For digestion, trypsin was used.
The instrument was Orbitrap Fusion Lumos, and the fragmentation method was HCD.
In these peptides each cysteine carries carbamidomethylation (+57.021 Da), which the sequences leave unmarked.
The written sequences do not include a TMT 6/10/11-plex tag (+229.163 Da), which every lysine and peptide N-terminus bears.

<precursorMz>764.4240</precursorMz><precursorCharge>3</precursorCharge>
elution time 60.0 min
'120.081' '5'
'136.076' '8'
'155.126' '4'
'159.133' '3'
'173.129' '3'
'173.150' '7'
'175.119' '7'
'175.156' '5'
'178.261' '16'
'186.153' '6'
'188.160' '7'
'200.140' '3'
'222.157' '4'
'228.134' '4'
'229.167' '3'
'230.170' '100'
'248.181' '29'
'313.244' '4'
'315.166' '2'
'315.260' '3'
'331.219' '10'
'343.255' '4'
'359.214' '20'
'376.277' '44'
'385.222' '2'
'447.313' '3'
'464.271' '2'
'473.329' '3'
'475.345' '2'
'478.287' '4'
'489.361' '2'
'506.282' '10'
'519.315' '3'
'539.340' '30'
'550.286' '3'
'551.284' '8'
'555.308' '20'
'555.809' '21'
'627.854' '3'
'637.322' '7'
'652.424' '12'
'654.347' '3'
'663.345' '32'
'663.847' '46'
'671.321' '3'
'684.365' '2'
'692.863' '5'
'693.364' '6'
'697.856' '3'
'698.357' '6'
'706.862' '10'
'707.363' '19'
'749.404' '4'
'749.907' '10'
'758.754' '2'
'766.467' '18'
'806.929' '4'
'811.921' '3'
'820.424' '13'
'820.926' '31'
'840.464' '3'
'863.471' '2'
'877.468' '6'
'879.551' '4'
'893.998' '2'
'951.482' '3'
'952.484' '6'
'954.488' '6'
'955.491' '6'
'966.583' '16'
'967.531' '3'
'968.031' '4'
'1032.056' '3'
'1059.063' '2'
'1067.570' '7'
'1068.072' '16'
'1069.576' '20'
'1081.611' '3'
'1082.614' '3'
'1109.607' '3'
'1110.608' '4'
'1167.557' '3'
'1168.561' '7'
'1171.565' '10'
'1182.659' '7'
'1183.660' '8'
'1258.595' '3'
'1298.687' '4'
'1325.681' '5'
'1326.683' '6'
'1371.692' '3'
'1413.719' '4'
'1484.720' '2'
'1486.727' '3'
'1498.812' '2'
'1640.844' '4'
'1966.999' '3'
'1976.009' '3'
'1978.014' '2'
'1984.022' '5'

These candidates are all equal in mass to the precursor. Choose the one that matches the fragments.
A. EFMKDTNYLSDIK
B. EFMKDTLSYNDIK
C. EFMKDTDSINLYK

EFMKDTDSINLYK, listed as C. Matched ions (b and y): 9 for A, 9 for B and 17 for C.

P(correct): 0.99
What each peak is: F immonium (120.081) | Y immonium (136.076) | whole tag (230.170) | SIN internal (315.166) | a1 (331.219) | b1 (359.214) | y1 (376.277) | a2 (478.287) | b2 (506.282) | y2 (539.340) | b5^2 (555.308) | b5^2 13C (555.809) | b3 (637.322) | y3 (652.424) | b7^2 (663.345) | b7^2 13C (663.847) | b8-H2O^2 (697.856) | b8^2 (706.862) | precursor-NH3^3 (758.754) | y4 (766.467) | b10^2 (820.424) | y5 (879.551) | y6 (966.583) | y7 (1081.611) | y7 13C (1082.614) | b5 (1109.607) | b5 13C (1110.608) | y8 (1182.659) | y8 13C (1183.660) | b7 (1325.681) | b7 13C (1326.683)